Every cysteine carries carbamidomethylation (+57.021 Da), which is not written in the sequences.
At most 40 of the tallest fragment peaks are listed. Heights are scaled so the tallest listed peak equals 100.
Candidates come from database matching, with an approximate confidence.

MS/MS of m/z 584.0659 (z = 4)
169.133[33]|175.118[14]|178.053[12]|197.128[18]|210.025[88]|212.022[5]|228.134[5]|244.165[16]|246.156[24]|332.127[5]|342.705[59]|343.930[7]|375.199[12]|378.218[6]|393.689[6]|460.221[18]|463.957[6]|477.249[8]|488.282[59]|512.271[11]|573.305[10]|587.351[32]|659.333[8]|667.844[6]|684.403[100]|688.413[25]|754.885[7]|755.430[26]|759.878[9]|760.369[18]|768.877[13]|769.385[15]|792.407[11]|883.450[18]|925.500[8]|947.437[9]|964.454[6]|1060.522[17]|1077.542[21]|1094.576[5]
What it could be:
1. QALHSGQNQLKEMAIPVLEAR, probability 99%
PTMs: none
Calculated mass: 2332.2321 Da
Error: +1.0 ppm
Source protein: Delta-1-pyrroline-5-carboxylate synthase (ALDH18A1, P54886)
Residues: 139-159
Taxon: Homo sapiens
Precursor neutral mass: 2332.234 Da
Order taken from the database: Q1-Q9, K11-E12, M13-A14
Ions assigned: 175.118 -> y1+ | 246.156 -> y2+ | 375.199 -> y3+ | 488.282 -> y4+ | 587.351 -> y5+ | 684.403 -> y6+ | 342.705 -> y6++ | 964.454 -> b9+ | 1077.542 -> b10+ | 667.844 -> b12++ | 768.877 -> b14++ | 1094.576 -> y20-NH3++ | 947.437 -> b9-NH3+ | 1060.522 -> b10-NH3+ | 659.333 -> b12-NH3++ | 759.878 -> b14-H2O++ | 760.369 -> b14-NH3++ | 169.133 -> internal PV-CO | 197.128 -> internal PV | 332.127 -> internal EMA | 460.221 -> internal KEMA | 769.385 -> b14++ isotope

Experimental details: Species in the dataset: Homo sapiens and Mus musculus. The protease used was trypsin. MS instrument: Q Exactive.